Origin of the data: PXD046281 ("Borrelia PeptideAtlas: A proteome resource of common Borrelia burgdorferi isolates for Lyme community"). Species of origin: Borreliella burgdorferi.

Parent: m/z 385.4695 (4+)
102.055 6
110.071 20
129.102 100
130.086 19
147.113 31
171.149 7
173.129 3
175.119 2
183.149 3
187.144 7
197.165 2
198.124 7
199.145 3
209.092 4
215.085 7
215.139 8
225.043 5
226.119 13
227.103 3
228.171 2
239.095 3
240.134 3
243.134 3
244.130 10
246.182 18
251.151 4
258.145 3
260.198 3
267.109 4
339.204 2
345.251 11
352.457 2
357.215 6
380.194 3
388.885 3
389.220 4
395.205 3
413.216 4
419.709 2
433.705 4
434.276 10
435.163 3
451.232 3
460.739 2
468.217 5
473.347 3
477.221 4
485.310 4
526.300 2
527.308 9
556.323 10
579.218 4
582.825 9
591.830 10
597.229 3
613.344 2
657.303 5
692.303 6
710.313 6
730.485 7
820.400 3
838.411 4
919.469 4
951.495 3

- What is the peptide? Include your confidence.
  N[Deamidated]KIEGEHGSLKVVK
Probability correct: 0.99

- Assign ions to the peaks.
  y1+ (147.113), y2+ (246.182), y3+ (345.251), y3++ (173.129), y4+ (473.347), y7+ (730.485), y8++ (434.276), y10++ (527.308), y11++ (591.830), b2+ (244.130), b3+ (357.215), b8++ (433.705), b9++ (477.221), y1-H2O+ (129.102), y1-NH3+ (130.086), y2-H2O+ (228.171), y11-H2O++ (582.825), b2-H2O+ (226.119), b2-NH3+ (227.103), b3-H2O+ (339.204), b9-H2O++ (468.217), int(VV-CO) (171.149), int(VV) (199.145), int(IE-CO) (215.139), int(GSL-H2O) (240.134), int(IE) (243.134), int(GSL) (258.145), int(EH) (267.109), int(HGSL) (395.205), imm(E) (102.055), imm(H) (110.071)

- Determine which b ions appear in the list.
  b2, b3, b8 and b9.